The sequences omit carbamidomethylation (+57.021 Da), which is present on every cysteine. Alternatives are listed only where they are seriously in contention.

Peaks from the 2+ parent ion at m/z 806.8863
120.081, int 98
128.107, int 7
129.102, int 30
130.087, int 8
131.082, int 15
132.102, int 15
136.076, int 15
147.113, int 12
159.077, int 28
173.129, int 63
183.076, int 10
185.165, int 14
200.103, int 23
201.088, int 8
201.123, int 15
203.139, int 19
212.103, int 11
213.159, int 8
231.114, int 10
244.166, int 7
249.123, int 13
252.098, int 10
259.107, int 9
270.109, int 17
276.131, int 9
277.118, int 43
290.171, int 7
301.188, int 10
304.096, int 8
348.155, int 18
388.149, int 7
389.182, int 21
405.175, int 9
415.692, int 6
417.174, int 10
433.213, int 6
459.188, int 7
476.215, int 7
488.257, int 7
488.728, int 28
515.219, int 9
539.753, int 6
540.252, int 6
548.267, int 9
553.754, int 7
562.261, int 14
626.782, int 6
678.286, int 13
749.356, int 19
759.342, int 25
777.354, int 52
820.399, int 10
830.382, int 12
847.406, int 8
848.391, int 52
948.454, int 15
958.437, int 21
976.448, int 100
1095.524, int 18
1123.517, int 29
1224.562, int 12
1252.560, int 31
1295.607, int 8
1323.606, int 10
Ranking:
* EGGRDYVAQFEASAL, confident, 99%
Modified residues: none; Elemental formula: C70H105N19O25; Bond coverage: 10 of 14; Precursor neutral mass: 1611.758 Da; Specificity: one end was not made by the enzyme; Order not shown by the fragments: E1-D5
Fragment ions: 120.081 is imm. F; 132.102 is y1; 136.076 is imm. Y; 159.077 is a2; 183.076 is int. EA-H2O; 200.103 is int. AQ; 201.088 is int. EA; 203.139 is y2; 249.123 is int. FE-CO; 259.107 is int. FE-H2O; 277.118 is int. FE; 290.171 is y3; 348.155 is int. FEA; 389.182 is b7++; 405.175 is int. QFE; 415.692 is b8-H2O++; 476.215 is int. AQFE; 488.728 is b9++; 515.219 is b5; 553.754 is b10-NH3++; 562.261 is b10++; 626.782 is b11++; 678.286 is b6; 749.356 is a7; 759.342 is b7-H2O; 777.354 is b7; 820.399 is a8; 830.382 is b8-H2O; 848.391 is b8; 948.454 is a9; 958.437 is b9-H2O; 976.448 is b9; 1095.524 is a10; 1123.517 is b10; 1224.562 is a11; 1252.560 is b11; 1295.607 is a12; 1323.606 is b12

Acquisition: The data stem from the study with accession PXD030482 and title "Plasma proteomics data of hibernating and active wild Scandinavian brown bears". Organism: Ursus arctos arctos. The sample: material: blood plasma (EDTA); extract: 50K MWCO filter permeate. Protein digestion was performed with trypsin. Which instrument and fragmentation? Q Exactive HF and HCD.